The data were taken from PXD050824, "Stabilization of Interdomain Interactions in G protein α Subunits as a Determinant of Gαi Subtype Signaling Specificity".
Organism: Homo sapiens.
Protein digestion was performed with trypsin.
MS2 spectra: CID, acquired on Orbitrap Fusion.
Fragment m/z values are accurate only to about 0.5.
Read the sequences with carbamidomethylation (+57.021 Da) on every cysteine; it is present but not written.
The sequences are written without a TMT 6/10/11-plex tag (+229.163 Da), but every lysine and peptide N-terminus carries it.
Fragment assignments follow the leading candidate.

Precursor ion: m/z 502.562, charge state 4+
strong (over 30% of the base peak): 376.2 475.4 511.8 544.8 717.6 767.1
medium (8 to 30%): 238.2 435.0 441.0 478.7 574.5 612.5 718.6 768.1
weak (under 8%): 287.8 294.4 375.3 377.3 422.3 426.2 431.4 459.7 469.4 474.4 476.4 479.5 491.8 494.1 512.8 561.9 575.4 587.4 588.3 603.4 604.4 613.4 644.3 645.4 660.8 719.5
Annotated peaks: 376.2 = y1 +K; 475.4 = y2 +V; 238.2 = y2++; 574.5 = y3 +V; 287.8 = y3++; 441.0 = b6++; 660.8 = b10++; 717.6 = b11++ +L; 767.1 = b12++ +V; 377.3 = y1 M+1; 476.4 = y2 M+1; 575.4 = y3 M+1
ID: ASELHLLETPLVVK (99%)
Modified residues: only the fixed ones
Elemental formula: C87[13C]8H161N19[15N]2O25
Calculated mass: 2006.2182 Da
Backbone bonds with an ion: 5 of 13
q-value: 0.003
Protein: Protein ELYS (AHCTF1, Q8WYP5)
Residues: 1167-1180
Observed mass: 2006.219 Da